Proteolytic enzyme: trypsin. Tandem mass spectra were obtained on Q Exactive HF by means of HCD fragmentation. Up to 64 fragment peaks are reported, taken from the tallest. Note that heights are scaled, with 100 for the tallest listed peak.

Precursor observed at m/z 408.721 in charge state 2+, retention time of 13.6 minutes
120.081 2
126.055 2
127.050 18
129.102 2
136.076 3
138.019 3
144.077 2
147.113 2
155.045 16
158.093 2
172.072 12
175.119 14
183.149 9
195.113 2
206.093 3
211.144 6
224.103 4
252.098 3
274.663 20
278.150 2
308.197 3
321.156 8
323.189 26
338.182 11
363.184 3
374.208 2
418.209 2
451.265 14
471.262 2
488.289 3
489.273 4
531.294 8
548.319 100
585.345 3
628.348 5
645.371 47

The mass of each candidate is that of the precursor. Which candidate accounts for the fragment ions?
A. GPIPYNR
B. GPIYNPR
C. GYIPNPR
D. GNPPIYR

GNPPIYR (D). Number of matched b and y ions: 1 for A, 1 for B, 1 for C and 8 for D.

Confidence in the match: 99%
Ions assigned:
548.319	y4
645.371	y5
323.189	y5^2+
274.663	y4^2+
155.045	b2-NH3
451.265	y3
175.119	y1
172.072	b2
338.182	y2
183.149	int(PI-CO)
321.156	y2-NH3
531.294	y4-NH3
211.144	int(PI)
628.348	y5-NH3
308.197	int(PPI)
252.098	b3-NH3
136.076	imm Y
158.093	y1-NH3
144.077	a2
471.262	int(PPIY)
374.208	int(PIY)
195.113	int(PP)